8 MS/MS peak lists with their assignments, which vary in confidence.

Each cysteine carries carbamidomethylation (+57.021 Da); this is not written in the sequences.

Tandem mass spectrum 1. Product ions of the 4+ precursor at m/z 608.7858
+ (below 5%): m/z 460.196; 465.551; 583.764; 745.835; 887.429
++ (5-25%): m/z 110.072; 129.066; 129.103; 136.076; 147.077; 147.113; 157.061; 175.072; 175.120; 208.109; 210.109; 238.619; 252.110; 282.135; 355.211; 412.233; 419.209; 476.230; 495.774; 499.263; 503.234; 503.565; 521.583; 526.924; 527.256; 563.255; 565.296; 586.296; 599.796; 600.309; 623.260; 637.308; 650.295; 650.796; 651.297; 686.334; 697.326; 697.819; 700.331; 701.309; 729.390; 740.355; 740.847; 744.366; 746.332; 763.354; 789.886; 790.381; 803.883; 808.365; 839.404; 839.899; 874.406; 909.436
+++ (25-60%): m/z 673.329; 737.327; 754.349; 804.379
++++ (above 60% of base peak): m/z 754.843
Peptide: QPHNYYSHRVENVASSSGPM[+15.9949]R
Reliability: 0.90
Could also be: none
Modified residues: oxidation on M20
Formula: C102H154N34O34S
Error: +2.2 ppm
Intensity explained: 65%
Residues whose order the peaks leave open: Q1-N12, P19-M20
Assigned peaks: 175.120 [y1+], 419.209 [y3+], 210.109 [y3++], 476.230 [y4+], 238.619 [y4++], 282.135 [y5++], 650.295 [y6+], 737.327 [y7+], 808.365 [y8+], 763.354 [b12++], 355.211 [y3-CH4SO+], 412.233 [y4-CH4SO+], 499.263 [y5-CH4SO+], 586.296 [y6-CH4SO+], 673.329 [y7-CH4SO+], 744.366 [y8-CH4SO+], 208.109 [b2-H2O+], 460.196 [b4-NH3+], 623.260 [b5-NH3+], 583.764 [b9-NH3++], 697.326 [b11-H2O++], 697.819 [b11-NH3++], 754.349 [b12-H2O++], 754.843 [b12-NH3++], 803.883 [b13-H2O++], 804.379 [b13-NH3++], 839.404 [b14-H2O++], 839.899 [b14-NH3++], 147.077 [SS-CO internal], 157.061 [SS-H2O internal], 175.072 [SS internal], 252.110 [HN internal], 110.072 [imm. H], 136.076 [imm. Y]

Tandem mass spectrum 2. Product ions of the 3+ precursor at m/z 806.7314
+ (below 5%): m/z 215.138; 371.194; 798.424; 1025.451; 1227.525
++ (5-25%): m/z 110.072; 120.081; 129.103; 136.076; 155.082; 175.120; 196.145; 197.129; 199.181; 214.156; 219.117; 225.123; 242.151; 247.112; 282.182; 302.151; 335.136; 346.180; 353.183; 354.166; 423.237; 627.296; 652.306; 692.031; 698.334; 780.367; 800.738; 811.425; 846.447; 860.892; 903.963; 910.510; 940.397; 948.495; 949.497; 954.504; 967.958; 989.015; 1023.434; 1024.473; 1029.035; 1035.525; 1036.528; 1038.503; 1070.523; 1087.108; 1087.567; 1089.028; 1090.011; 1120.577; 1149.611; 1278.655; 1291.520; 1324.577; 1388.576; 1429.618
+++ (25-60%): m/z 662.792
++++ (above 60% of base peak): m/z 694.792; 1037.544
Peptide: QIEITIYKDDECVLANNSHR
Reliability: 0.99
Could also be: none
Modified residues: only the fixed ones
Formula: C102H164N30O36S
Error: +3.2 ppm
Intensity explained: 22%
Residues whose order the peaks leave open: Q1-I2, T5-I6, Y7-K8, D9-E11, C12-V13, N16-H19
Assigned peaks: 175.120 [y1+], 627.296 [y5+], 698.334 [y6+], 811.425 [y7+], 1070.523 [y9+], 1429.618 [y12+], 860.892 [y14++], 967.958 [y16++], 1089.028 [y18++], 242.151 [b2+], 371.194 [b3+], 225.123 [b2-NH3+], 353.183 [b3-H2O+], 354.166 [b3-NH3+], 1087.567 [b9-NH3+], 214.156 [a2+], 110.072 [imm. H], 136.076 [imm. Y]

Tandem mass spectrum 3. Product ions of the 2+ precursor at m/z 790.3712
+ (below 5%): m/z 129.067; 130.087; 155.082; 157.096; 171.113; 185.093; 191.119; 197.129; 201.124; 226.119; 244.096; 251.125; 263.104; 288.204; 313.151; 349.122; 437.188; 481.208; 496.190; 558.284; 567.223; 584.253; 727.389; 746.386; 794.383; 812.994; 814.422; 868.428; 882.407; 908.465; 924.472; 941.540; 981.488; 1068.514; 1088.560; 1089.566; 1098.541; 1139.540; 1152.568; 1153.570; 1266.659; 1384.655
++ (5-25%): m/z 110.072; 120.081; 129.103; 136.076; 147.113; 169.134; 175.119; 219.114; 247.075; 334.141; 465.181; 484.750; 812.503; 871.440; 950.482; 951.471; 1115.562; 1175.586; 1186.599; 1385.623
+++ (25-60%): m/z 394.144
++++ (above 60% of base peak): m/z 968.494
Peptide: MDFAFPGSTNSLHR
Reliability: 0.98
Could also be: none
Modified residues: none
Formula: C69H102N20O21S
Error: +1.9 ppm
Intensity explained: 69%
Residues whose order the peaks leave open: M1-D2, T9-H13
Assigned peaks: 175.119 [y1+], 727.389 [y6+], 814.422 [y7+], 871.440 [y8+], 968.494 [y9+], 484.750 [y9++], 1115.562 [y10+], 558.284 [y10++], 1186.599 [y11+], 247.075 [b2+], 394.144 [b3+], 465.181 [b4+], 950.482 [y9-H2O+], 951.471 [y9-NH3+], 1098.541 [y10-NH3+], 437.188 [a4+], 155.082 [PG internal], 191.119 [FA-CO internal], 201.124 [SL internal], 219.114 [FA internal], 263.104 [DF internal], 334.141 [DFA internal], 481.208 [DFAF internal], 110.072 [imm. H], 120.081 [imm. F]

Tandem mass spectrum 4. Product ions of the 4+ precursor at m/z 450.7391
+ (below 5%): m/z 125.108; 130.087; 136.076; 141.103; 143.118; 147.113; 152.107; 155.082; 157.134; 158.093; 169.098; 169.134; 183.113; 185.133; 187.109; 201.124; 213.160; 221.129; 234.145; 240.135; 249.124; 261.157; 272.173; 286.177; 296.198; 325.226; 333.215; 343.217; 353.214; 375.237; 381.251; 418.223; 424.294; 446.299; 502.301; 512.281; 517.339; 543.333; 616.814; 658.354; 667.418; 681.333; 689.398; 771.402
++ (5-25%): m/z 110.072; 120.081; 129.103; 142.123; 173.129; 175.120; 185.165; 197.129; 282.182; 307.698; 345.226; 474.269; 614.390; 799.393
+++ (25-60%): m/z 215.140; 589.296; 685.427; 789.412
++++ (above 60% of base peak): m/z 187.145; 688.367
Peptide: TFEELKKHEDSAIPR
Reliability: 0.90
Could also be: none
Modified residues: none
Formula: C79H126N22O26
Error: +3.3 ppm
Intensity explained: 7%
Residues whose order the peaks leave open: T1-F2, E3-E9, D10-I13
Assigned peaks: 175.120 [y1+], 272.173 [y2+], 658.354 [y6+], 249.124 [b2+], 158.093 [y1-NH3+], 221.129 [a2+], 110.072 [imm. H], 120.081 [imm. F]

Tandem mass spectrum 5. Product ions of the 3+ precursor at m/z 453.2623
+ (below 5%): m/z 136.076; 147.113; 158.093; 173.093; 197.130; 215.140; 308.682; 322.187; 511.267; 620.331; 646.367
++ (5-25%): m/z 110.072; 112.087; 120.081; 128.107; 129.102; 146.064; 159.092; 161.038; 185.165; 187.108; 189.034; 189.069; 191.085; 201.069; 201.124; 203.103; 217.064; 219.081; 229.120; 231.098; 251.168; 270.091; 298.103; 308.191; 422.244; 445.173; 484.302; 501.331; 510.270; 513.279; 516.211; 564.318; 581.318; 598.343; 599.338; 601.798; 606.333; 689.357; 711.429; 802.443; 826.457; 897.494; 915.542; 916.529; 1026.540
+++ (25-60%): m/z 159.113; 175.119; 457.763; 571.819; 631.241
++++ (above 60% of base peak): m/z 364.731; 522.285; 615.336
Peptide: VLTELLEQERK
Reliability: 0.90
Could also be: none
Modified residues: none
Formula: C59H104N16O20
Error: +2.8 ppm
Intensity explained: 7%
Residues whose order the peaks leave open: V1-L5, E7-R10
Assigned peaks: 147.113 [y1+], 689.357 [y5+], 802.443 [y6+], 606.333 [b10++], 129.102 [y1-H2O+], 185.165 [a2+], 112.087 [imm. R-NH3]

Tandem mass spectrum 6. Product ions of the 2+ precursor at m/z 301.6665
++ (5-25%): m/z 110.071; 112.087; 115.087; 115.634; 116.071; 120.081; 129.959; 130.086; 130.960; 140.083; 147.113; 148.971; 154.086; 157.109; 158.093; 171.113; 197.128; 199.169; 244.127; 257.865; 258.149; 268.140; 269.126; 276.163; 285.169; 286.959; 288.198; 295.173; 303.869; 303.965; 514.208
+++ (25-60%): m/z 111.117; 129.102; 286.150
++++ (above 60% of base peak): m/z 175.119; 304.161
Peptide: no peptide assigned

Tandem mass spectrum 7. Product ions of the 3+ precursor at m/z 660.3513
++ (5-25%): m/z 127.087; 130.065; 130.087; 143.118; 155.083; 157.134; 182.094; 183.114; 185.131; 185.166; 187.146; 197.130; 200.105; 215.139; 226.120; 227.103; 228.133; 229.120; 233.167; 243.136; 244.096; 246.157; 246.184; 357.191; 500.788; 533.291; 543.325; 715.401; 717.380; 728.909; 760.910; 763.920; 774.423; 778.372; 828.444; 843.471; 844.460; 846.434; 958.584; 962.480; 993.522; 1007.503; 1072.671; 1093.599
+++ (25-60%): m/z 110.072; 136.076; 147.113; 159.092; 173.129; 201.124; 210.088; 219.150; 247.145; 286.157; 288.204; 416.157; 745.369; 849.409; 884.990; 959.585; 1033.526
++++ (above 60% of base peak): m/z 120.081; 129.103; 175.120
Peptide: no confident match

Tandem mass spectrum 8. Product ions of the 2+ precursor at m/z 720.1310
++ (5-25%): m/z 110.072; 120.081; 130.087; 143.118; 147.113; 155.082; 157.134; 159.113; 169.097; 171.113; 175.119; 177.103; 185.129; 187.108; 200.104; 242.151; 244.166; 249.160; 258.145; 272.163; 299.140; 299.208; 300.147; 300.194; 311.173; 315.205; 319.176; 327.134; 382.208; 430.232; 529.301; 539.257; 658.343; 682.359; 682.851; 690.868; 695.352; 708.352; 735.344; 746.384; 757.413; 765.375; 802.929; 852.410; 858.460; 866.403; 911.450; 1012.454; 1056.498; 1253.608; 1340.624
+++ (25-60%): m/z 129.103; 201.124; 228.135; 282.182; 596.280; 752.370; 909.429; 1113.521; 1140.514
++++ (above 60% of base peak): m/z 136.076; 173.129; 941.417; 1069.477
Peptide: unknown

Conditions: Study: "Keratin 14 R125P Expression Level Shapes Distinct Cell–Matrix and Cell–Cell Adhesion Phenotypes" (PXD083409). Organism of origin: Homo sapiens. Conditions of this sample: material: integrin adhesion complexes from keratinocytes; time: 72 h culture; extract: DTBP-crosslinked integrin adhesion complex isolation, in-gel trypsin digestion. The enzyme used for digestion was trypsin. What were the spectra measured on? Q Exactive HF.